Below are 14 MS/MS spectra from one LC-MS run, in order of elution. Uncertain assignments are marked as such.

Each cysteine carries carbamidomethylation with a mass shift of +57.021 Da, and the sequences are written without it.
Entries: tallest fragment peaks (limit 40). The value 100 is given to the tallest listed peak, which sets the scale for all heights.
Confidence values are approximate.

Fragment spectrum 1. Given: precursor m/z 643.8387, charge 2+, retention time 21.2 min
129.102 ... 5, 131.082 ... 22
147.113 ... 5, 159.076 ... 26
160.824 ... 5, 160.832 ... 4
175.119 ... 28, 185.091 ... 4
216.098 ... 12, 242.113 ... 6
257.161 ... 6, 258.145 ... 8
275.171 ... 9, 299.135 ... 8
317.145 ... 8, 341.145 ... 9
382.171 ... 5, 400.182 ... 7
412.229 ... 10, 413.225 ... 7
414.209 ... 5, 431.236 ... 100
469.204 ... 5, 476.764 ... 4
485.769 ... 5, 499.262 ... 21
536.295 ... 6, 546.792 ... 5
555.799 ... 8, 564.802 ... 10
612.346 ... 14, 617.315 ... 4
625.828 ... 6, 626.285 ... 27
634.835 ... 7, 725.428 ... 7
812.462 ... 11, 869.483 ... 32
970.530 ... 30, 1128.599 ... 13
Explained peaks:
147.11	y1
275.17	y2
412.23	y3
499.26	y4
612.35	y5
725.43	y6
812.46	y7
869.48	y8
970.53	y9
485.77	y9²⁺
536.30	y10²⁺
1128.60	y11
564.80	y11²⁺
159.08	b2
216.10	b3
317.15	b4
129.10	y1-H2O
257.16	y2-H2O
258.15	y2-NH3
476.76	y9-H2O²⁺
555.80	y11-H2O²⁺
299.14	b4-H2O
400.18	b5-H2O
131.08	a2
634.84	precursor-H2O²⁺
Peptide: SAGTTGSILSHQK (0.99)
Mods: none | Error: +0.2 ppm | Share of listed intensity explained: 57%

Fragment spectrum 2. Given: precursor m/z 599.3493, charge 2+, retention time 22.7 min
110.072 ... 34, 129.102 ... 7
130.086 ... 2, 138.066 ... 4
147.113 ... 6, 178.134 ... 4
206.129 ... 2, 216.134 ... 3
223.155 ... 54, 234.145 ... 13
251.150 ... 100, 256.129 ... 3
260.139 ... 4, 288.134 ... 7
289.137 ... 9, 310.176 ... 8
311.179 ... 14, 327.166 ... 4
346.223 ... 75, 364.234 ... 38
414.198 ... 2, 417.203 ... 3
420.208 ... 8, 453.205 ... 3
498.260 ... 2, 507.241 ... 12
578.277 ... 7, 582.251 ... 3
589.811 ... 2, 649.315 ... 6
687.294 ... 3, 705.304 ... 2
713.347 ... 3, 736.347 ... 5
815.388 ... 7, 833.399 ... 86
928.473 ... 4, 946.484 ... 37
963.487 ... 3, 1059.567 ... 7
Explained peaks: no ion series assigned
Peptide: TAIGTGPSKPLR (0.60)
Probably co-isolated: HLIPSAASGESK/2 at m/z 598.82, with y1 147.11, y2 234.15, b2 251.15, b3 364.23, y4 420.21, y5 507.24, y6 578.28, y7 649.32, y8 736.35, y9 833.40, y10 946.48, b10 963.49, y11 1059.57

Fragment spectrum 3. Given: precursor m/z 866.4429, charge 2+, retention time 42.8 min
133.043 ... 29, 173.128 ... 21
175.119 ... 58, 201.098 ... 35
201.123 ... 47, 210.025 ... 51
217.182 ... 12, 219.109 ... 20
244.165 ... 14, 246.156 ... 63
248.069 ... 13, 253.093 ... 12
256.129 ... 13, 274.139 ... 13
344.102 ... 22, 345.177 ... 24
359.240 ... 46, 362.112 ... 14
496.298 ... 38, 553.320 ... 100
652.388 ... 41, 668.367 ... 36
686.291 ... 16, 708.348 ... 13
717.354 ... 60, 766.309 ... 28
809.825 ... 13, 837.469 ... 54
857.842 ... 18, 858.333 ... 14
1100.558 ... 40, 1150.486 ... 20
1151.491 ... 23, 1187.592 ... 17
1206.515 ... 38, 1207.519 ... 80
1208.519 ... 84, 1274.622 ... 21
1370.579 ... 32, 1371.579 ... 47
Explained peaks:
1100.56	y12
1187.59	y13
1274.62	y14
274.14	b3
345.18	b4
256.13	b3-H2O
Peptide: SSVALSSPSSSSPSPAGVK (0.90)
Mods: none | Error: +1.5 ppm | Share of listed intensity explained: 10%

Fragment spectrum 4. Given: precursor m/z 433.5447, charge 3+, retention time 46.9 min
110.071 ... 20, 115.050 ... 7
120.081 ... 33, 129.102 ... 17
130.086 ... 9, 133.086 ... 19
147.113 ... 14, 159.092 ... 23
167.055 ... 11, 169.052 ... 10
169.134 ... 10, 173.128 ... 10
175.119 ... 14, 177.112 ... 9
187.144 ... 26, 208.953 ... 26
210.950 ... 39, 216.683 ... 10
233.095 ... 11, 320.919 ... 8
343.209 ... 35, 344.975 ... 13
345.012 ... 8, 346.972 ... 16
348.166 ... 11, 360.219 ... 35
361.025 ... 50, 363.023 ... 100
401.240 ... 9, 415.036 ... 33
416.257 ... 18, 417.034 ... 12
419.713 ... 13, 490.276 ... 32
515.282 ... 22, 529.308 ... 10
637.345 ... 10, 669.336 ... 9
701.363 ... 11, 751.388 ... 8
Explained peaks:
147.11	y1
515.28	y5
701.36	y6
419.71	y7²⁺
129.10	y1-H2O
130.09	y1-NH3
233.10	a2
110.07	imm H
159.09	imm W
Peptide: MEVTHWPEAAK (0.90)
Mods: none | Error: -0.2 ppm | Share of listed intensity explained: 18%

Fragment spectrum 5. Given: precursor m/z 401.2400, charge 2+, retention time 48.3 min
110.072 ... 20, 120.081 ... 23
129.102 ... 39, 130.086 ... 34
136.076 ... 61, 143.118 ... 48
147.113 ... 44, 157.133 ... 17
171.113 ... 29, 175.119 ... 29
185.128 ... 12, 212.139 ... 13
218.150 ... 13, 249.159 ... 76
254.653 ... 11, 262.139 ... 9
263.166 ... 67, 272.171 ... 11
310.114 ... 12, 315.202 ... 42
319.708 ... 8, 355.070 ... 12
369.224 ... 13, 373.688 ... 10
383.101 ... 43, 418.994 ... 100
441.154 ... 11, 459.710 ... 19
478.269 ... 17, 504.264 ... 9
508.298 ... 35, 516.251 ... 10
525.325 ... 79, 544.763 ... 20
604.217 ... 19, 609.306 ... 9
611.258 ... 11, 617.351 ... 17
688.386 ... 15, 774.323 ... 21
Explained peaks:
147.11	y1
262.14	y2
504.26	y4
617.35	y5
688.39	y6
185.13	b2
129.10	y1-H2O
130.09	y1-NH3
157.13	a2
Peptide: LALLEDK (0.90)
Mods: none | Error: +1.3 ppm | Share of listed intensity explained: 18%

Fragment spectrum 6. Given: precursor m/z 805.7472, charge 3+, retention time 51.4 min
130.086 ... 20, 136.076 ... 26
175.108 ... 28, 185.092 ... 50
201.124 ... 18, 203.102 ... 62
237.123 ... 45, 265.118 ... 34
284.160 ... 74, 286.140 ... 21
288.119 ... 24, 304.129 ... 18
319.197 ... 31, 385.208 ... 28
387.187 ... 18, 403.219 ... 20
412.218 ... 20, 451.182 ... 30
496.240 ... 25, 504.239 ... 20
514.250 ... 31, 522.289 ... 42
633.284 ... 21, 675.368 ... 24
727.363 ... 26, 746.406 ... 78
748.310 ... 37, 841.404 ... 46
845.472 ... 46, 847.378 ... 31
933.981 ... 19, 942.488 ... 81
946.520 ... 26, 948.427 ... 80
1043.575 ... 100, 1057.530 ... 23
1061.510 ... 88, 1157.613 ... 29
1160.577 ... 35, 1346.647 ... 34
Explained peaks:
319.20	y3
675.37	y6
746.41	y7
845.47	y8
946.52	y9
1043.58	y10
522.29	y10²⁺
1157.61	y11
942.49	y18²⁺
1057.53	y20²⁺
203.10	b2
403.22	b4
130.09	y1-NH3
201.12	y2-NH3
933.98	y18-NH3²⁺
185.09	b2-H2O
284.16	b3-H2O
385.21	b4-H2O
514.25	b5-H2O
175.11	a2
412.22	int PADK
Peptide: TTVTEPADKESVNPTVAEQVTAK (0.99)
Mods: none | Error: +0.9 ppm | Share of listed intensity explained: 56%

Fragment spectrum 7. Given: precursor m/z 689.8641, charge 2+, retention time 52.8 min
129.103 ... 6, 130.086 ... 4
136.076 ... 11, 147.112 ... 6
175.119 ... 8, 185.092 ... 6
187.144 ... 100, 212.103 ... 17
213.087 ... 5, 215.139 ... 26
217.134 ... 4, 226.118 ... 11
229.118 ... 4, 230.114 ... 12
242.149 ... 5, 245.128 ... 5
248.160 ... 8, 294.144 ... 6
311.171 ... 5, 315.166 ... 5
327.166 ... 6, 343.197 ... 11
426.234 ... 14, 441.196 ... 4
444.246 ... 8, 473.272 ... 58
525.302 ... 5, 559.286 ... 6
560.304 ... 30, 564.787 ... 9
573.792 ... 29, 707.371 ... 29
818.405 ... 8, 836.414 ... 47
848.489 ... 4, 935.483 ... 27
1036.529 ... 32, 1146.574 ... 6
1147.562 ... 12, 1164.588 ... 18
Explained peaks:
147.11	y1
248.16	y2
473.27	y4
560.30	y5
707.37	y6
836.41	y7
935.48	y8
1036.53	y9
1164.59	y10
215.14	b2
343.20	b3
444.25	b4
129.10	y1-H2O
130.09	y1-NH3
818.41	y7-H2O
1146.57	y10-H2O
1147.56	y10-NH3
573.79	y10-H2O²⁺
426.23	b4-H2O
525.30	b5-H2O
187.14	a2
185.09	int SP
212.10	int QT-H2O
226.12	int PQ
229.12	int VE
230.11	int QT
242.15	int IQ
327.17	int PQT
Peptide: TIQTVEFSPQTK (0.99)
Mods: none | Error: -0.3 ppm | Share of listed intensity explained: 88%

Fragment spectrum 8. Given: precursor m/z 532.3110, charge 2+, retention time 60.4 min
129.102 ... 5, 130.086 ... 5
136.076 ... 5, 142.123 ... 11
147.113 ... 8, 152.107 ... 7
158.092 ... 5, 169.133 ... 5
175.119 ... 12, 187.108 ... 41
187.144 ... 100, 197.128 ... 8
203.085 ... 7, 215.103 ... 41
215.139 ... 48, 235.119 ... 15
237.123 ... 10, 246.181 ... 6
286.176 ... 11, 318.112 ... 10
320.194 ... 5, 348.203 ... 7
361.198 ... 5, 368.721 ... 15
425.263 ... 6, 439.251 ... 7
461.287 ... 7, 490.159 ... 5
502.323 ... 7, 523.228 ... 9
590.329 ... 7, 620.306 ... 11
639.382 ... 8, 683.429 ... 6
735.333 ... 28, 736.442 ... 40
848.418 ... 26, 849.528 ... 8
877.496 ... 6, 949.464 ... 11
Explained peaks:
147.11	y1
502.32	y4
639.38	y5
320.19	y5²⁺
368.72	y6²⁺
425.26	y7²⁺
215.10	b2
129.10	y1-H2O
130.09	y1-NH3
187.11	a2
348.20	int LPH
461.29	int LPHL
590.33	int PHLIE
Peptide: DVLPHLIEK (0.99)
Mods: none | Error: +0.1 ppm | Share of listed intensity explained: 28%

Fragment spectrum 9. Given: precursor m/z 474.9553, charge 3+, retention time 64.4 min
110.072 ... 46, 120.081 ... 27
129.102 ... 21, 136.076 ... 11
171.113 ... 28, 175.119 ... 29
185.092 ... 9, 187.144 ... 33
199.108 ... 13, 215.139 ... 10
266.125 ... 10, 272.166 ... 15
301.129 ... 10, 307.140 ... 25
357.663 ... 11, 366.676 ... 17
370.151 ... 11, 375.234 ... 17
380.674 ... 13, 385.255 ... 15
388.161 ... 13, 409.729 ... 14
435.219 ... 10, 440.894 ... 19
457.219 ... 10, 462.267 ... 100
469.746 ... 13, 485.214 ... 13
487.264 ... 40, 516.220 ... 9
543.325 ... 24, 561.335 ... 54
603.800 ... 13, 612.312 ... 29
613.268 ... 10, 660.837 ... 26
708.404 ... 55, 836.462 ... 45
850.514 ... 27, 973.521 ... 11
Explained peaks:
175.12	y1
385.26	y3
850.51	y8
215.14	b2
187.14	a2
Peptide: TLVMKPSAPIPIR (0.90)
Mods: none | Error: +0.9 ppm | Share of listed intensity explained: 13%
Probably co-isolated: TPSYHQFVSSLR/3 at m/z 474.58, with b2 199.11, y3 375.23, y4 462.27, y5 561.34, y6 708.40, y7 836.46, y8 973.52

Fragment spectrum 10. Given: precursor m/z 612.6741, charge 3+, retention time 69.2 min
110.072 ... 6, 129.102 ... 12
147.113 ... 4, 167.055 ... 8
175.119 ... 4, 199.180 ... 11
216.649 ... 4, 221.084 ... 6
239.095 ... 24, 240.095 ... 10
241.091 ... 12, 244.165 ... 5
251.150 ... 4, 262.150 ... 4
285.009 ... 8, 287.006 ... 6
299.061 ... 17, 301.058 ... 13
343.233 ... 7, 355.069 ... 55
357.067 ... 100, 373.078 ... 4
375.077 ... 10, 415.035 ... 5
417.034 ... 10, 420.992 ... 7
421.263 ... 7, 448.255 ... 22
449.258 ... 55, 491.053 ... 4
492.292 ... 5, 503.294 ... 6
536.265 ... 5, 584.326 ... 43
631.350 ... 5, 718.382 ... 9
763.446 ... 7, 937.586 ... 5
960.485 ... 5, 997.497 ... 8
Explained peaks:
175.12	y1
262.15	y2
503.29	y4
631.35	y5
718.38	y6
960.49	y8
251.15	b2
492.29	b4
763.45	b7
110.07	imm H
Peptide: HLLQITGLNQSQLQSR (0.90)
Mods: none | Error: -0.5 ppm | Share of listed intensity explained: 10%

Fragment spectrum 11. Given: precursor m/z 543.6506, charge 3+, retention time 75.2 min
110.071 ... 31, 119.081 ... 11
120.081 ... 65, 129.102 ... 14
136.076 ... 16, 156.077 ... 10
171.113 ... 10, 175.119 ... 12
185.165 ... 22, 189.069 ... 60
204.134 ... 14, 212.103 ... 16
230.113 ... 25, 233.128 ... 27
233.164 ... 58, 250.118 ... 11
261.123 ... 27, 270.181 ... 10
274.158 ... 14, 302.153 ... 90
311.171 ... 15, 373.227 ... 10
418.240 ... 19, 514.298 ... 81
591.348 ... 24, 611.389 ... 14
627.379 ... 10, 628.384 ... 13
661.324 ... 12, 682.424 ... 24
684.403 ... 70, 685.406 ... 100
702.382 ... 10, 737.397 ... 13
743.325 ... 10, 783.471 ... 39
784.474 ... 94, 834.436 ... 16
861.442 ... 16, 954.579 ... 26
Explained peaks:
591.35	y5
834.44	y7
611.39	b5
682.42	b6
129.10	y1-H2O
702.38	y6-NH3
136.08	imm Y
Peptide: AK[GG]ALLALDQPYLAK (0.90)
Mods: a diglycine remnant of ubiquitin on K2 | Error: +0.1 ppm | Share of listed intensity explained: 10%

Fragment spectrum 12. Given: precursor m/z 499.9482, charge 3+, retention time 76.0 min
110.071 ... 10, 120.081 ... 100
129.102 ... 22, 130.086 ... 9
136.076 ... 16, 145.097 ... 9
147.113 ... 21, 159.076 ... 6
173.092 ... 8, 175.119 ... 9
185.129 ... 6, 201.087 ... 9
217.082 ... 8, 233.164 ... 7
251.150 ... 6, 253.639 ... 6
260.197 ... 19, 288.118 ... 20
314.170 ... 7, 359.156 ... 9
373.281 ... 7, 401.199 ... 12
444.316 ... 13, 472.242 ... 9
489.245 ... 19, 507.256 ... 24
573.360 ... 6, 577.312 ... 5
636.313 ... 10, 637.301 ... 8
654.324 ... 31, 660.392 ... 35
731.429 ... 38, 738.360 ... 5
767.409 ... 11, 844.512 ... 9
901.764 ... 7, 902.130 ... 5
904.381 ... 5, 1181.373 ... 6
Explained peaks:
147.11	y1
260.20	y2
373.28	y3
444.32	y4
573.36	y5
660.39	y6
731.43	y7
844.51	y8
507.26	b4
654.32	b5
767.41	b6
129.10	y1-H2O
130.09	y1-NH3
489.25	b4-H2O
636.31	b5-H2O
637.30	b5-NH3
159.08	int AS
173.09	int EA-CO
185.13	int LA
201.09	int EA
217.08	int SE
288.12	int ASE
314.17	int EAL
359.16	int ASEA
120.08	imm F
136.08	imm Y
Peptide: KYNTFLASEALIK (0.99)
Mods: none | Error: -0.7 ppm | Share of listed intensity explained: 82%

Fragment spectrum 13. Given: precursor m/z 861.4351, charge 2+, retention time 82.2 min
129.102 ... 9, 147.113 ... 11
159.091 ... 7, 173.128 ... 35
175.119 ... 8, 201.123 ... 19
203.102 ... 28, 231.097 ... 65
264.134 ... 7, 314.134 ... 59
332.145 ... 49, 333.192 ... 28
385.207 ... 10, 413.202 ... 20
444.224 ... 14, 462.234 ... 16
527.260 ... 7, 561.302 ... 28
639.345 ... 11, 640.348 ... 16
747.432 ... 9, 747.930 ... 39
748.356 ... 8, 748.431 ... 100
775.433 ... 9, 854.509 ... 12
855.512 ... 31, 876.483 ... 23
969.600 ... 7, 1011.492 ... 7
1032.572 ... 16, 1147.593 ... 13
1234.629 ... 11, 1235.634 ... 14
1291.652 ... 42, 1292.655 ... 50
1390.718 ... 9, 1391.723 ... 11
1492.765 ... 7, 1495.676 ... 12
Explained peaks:
147.11	y1
333.19	y2
462.23	y3
561.30	y4
775.43	y6
876.48	y7
1032.57	y9
1147.59	y10
1234.63	y11
1291.65	y12
1390.72	y13
231.10	b2
332.15	b3
129.10	y1-H2O
444.22	y3-H2O
314.13	b3-H2O
413.20	b4-H2O
203.10	a2
173.13	int TV-CO
201.12	int TV
159.09	imm W
1235.63	y11+i
1292.66	y12+i
1391.72	y13+i
Peptide: TETVGSDGVTTIVEWK (0.99)
Mods: none | Error: +2.1 ppm | Share of listed intensity explained: 67%

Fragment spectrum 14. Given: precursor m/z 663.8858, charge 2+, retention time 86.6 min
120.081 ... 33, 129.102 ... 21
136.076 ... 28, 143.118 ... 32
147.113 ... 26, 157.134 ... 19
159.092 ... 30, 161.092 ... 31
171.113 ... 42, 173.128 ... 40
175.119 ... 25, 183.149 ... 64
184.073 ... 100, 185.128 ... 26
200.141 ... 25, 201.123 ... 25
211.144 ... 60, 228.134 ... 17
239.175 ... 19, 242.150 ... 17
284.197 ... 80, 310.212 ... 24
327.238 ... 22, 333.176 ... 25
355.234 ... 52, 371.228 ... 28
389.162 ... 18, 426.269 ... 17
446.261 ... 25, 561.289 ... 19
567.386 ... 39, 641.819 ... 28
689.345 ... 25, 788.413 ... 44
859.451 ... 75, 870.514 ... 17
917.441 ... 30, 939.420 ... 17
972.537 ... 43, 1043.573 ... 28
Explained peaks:
147.11	y1
333.18	y3
446.26	y4
561.29	y5
689.35	y6
788.41	y7
859.45	y8
972.54	y9
1043.57	y10
171.11	b2
284.20	b3
355.23	b4
129.10	y1-H2O
143.12	a2
327.24	a4
Peptide: GLLALAVQDIGEK (0.99)
Mods: none | Error: +1.2 ppm | Share of listed intensity explained: 42%

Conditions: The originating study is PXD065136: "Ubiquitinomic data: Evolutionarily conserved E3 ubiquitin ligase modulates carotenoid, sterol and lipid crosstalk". The specimen is from Phaffia rhodozyma. Conditions of this sample: strain: CBS 6938; material: cells; time: 12 h culture; extract: K-ε-GG ubiquitin remnant peptide enrichment. The proteins had been digested by trypsin. The instrument was Q Exactive HF-X, and the fragmentation method was HCD.